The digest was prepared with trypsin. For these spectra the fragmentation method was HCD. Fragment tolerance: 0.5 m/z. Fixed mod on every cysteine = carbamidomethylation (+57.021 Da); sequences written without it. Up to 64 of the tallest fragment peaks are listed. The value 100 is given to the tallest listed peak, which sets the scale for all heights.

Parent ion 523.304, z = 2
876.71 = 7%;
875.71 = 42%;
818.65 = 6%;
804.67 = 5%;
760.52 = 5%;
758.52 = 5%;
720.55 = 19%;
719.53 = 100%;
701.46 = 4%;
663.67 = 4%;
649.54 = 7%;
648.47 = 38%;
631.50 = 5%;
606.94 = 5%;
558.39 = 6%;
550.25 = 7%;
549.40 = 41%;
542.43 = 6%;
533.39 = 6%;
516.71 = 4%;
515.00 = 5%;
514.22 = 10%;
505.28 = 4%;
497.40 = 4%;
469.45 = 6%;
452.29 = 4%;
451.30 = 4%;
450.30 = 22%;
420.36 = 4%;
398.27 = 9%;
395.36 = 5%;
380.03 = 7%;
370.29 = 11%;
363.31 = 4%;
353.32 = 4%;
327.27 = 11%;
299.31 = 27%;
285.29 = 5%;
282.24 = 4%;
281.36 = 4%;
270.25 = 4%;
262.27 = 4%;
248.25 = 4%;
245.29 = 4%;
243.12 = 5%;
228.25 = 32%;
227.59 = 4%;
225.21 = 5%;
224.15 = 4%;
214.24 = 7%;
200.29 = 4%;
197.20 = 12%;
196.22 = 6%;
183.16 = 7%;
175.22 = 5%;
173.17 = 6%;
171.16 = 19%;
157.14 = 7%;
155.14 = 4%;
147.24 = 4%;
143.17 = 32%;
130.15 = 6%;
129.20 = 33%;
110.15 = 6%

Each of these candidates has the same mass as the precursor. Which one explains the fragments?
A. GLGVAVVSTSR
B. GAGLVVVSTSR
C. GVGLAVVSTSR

Option: A; peptide: GLGVAVVSTSR.

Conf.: 99%
Peak labels:
175.22 y1 +R
262.27 y2 +S
363.31 y3 +T
450.30 y4 +S
549.40 y5 +V
648.47 y6 +V
719.53 y7 +A
818.65 y8 +V
875.71 y9 +G
171.16 b2 +GL
228.25 b3 +G
327.27 b4 +V
398.27 b5 +A
497.40 b6 +V
245.29 y2-NH3
631.50 y6-NH3
701.46 y7-H2O
143.17 a2
200.29 a3
299.31 a4
370.29 a5
469.45 a6
514.22 precursor-H2O^2
451.30 y4 isotope
550.25 y5 isotope
649.54 y6 isotope
720.55 y7 isotope
876.71 y9 isotope